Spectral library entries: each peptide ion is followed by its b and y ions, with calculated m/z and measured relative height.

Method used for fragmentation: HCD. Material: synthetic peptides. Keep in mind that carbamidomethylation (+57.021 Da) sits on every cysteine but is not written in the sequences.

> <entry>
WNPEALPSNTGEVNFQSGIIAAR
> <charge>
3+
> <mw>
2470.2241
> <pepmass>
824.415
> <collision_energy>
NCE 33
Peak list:
175.119 : 999 "y1"; 246.156 : 190 "y2"; 301.130 : 160 "b2"
317.193 : 263 "y3"; 430.277 : 314 "y4"; 600.383 : 383 "y6"
687.415 : 779 "y7"; 711.346 : 185 "b6"; 815.473 : 343 "y8"
962.542 : 498 "y9"; 1009.474 : 170 "b9"; 1076.585 : 901 "y10"
1175.653 : 255 "y11"
$$$$

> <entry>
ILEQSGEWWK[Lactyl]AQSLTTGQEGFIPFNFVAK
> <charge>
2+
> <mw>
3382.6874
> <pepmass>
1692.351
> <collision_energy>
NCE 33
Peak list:
147.113 : 21 "y1"; 218.150 : 79 "y2"; 227.175 : 53 "b2"
317.218 : 41 "y3"; 464.287 : 74 "y4"; 578.330 : 78 "y5"
628.330 : 28 "b6"; 725.398 : 33 "y6"; 757.373 : 67 "b7"
822.451 : 999 "y7"; 935.535 : 111 "y8"; 943.452 : 100 "b8"
1082.603 : 24 "y9"; 1129.531 : 54 "b9"; 1139.625 : 52 "y10"
1329.647 : 32 "b10"; 1453.747 : 33 "y13"; 1554.795 : 41 "y14"
1655.843 : 29 "y15"; 1855.959 : 26 "y17"
$$$$

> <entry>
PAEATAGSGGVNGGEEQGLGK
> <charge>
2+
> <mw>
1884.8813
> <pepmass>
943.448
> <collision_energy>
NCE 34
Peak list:
147.113 : 186 "y1"; 169.097 : 753 "b2"; 204.134 : 345 "y2"
298.140 : 999 "b3"; 317.218 : 87 "y3"; 369.177 : 712 "b4"
374.240 : 333 "y4"; 470.225 : 194 "b5"; 502.298 : 193 "y5"
541.262 : 153 "b6"; 544.273 : 539 "y11++"; 598.283 : 55 "b7"
631.341 : 214 "y6"; 685.315 : 51 "b8"; 760.384 : 113 "y7"
799.358 : 86 "b10"; 817.405 : 131 "y8"; 874.427 : 438 "y9"
988.469 : 561 "y10"; 1087.538 : 142 "y11"; 1144.559 : 167 "y12"
1201.581 : 470 "y13"; 1288.613 : 285 "y14"; 1345.634 : 817 "y15"
1416.671 : 451 "y16"; 1517.719 : 294 "y17"; 1588.756 : 143 "y18"
$$$$

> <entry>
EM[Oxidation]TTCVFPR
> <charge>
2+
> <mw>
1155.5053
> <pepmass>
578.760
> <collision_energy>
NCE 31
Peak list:
175.119 : 514 "y1"; 272.172 : 945 "y2"; 277.085 : 201 "b2"
378.133 : 49 "b3"; 419.240 : 999 "y3"; 479.181 : 8 "b4"
518.309 : 580 "y4"
$$$$

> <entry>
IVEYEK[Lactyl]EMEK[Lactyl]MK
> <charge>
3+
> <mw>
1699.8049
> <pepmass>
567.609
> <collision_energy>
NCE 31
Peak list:
147.113 : 481 "y1"; 213.160 : 829 "b2"; 278.153 : 333 "y2"
304.160 : 16 "y4++"; 342.202 : 441 "b3"; 369.680 : 56 "y5++"
417.716 : 56 "b6++"; 434.201 : 38 "y6++"; 478.269 : 727 "y3"
505.266 : 121 "b4"; 534.259 : 81 "y7++"; 607.312 : 999 "y4"
634.308 : 157 "b5"; 712.337 : 56 "b10++"; 738.352 : 847 "y5"
794.368 : 12 "y11++"; 834.424 : 132 "b6"; 867.395 : 776 "y6"
963.467 : 83 "b7"; 1067.511 : 249 "y7"; 1094.507 : 7 "b8"
1196.554 : 122 "y8"; 1488.660 : 14 "y10"
$$$$

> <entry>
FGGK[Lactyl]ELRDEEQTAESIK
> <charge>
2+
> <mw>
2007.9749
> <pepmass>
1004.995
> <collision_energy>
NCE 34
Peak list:
147.113 : 926 "y1"; 205.097 : 109 "b2"; 260.197 : 562 "y2"
347.229 : 999 "y3"; 462.235 : 185 "b4"; 476.271 : 387 "y4"
547.309 : 356 "y5"; 591.277 : 205 "b5"; 617.291 : 227 "b10++"
648.356 : 241 "y6"; 681.320 : 215 "b11++"; 709.860 : 136 "y12++"
731.844 : 316 "b12++"; 767.363 : 143 "b13++"; 831.884 : 117 "b14++"
860.462 : 231 "b7"; 975.489 : 308 "b8"; 1034.500 : 243 "y9"
1104.532 : 287 "b9"; 1233.575 : 794 "b10"; 1361.633 : 650 "b11"
1462.681 : 301 "b12"; 1533.718 : 348 "b13"; 1662.761 : 593 "b14"
1749.793 : 270 "b15"; 1862.877 : 140 "b16"
$$$$

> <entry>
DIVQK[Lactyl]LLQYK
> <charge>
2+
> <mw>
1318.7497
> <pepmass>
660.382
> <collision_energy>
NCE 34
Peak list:
147.113 : 250 "y1"; 229.118 : 999 "b2"; 310.176 : 535 "y2"
328.187 : 167 "b3"; 438.235 : 339 "y3"; 456.245 : 85 "b4"
496.792 : 73 "y7++"; 551.319 : 538 "y4"; 656.361 : 186 "b5"
664.403 : 588 "y5"; 864.519 : 701 "y6"; 992.578 : 440 "y7"
1091.646 : 434 "y8"
$$$$

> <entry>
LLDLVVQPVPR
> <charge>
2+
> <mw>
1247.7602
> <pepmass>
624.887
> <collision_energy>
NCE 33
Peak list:
175.119 : 53 "y1"; 227.175 : 202 "b2"; 272.172 : 144 "y2"
342.202 : 723 "b3"; 371.240 : 11 "y3"; 455.286 : 99 "b4"
468.293 : 505 "y4"; 554.355 : 61 "b5"; 596.352 : 305 "y5"
653.423 : 12 "b6"; 695.420 : 999 "y6"; 794.488 : 558 "y7"
907.572 : 268 "y8"; 1022.599 : 815 "y9"; 1135.683 : 62 "y10"
$$$$